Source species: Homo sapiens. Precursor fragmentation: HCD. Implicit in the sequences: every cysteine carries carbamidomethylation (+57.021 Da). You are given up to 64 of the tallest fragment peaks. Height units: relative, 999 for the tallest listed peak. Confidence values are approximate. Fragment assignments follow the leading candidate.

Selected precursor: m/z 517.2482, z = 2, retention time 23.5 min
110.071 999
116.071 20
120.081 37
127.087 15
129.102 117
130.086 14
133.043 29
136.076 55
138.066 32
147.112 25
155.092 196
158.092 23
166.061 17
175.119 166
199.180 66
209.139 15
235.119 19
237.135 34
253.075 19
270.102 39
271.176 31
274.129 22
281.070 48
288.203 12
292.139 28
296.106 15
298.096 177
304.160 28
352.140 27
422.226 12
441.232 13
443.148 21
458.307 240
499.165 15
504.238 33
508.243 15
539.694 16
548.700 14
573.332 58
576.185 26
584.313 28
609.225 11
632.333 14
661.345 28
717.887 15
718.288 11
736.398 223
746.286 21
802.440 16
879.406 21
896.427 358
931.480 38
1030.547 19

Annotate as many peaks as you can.
175.119 -> y1 +R; 288.203 -> y2 +L; 458.307 -> y4 +GL; 573.332 -> y5 +D; 736.398 -> y6 +Y; 896.427 -> y7 +C; 298.096 -> b2 +HC; 576.185 -> b4 +YD; 746.286 -> b6 +GL; 158.092 -> y1-17; 271.176 -> y2-17; 879.406 -> y7-17; 443.148 -> b3-18; 270.102 -> a2; 508.243 -> p-18(2+); 110.071 -> imm(H); 133.043 -> imm(C(cam)); 136.076 -> imm(Y)

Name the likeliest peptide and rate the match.
HCYDGLLR
Probability correct: 0.99
Could also be: none in contention

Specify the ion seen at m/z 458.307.
The ion observed at m/z 458.307 is y4. It represents the last 4 residues (GLLR), charge 1+.

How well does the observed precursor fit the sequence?
Taking 517.2478 as the calculated m/z, the error equals +0.7 ppm.

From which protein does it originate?
CD177 antigen (CD177, Q8N6Q3), residues 157 to 164.